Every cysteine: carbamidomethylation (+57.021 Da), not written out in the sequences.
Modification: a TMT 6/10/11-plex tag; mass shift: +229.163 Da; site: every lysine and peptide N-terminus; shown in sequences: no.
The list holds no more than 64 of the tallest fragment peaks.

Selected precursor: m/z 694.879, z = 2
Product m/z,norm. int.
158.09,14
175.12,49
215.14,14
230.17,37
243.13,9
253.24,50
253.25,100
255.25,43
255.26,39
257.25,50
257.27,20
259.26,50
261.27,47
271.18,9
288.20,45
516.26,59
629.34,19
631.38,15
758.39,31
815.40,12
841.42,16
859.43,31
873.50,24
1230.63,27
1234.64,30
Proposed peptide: GNDIETIEIR, probability 99%
Elemental formula: C56[13C]4H102N15[15N]O21 | Monoisotopic mass: 1387.7510 Da | Bond coverage: 6 of 9 | Source protein: DNA repair protein RAD50 (MGAL_10B006328, A0A8B6EPS1) | Protein positions: 419-428 | Species: Mytilus galloprovincialis | Precursor neutral mass: 1387.743 Da
Fragment annotation:
* 175.12 = y1
* 288.20 = y2
* 631.38 = y5
* 873.50 = y7
* 516.26 = b3
* 629.34 = b4
* 758.39 = b5
* 859.43 = b6
* 158.09 = y1-NH3
* 271.18 = y2-NH3
* 841.42 = b6-H2O
* 230.17 = cleaved tag

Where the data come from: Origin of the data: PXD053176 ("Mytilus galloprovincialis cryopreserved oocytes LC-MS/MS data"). Sample: Mytilus galloprovincialis. Recorded for this sample: material: oocytes; multiplexed conditions: seawater control, DMSO 1.5 M, ethylene glycol 1.5 M, each cryoprotectant with flash freezing or monitored slow freezing; fraction: 1. Digestion protease: trypsin. The measurements were made on LTQ Orbitrap Elite.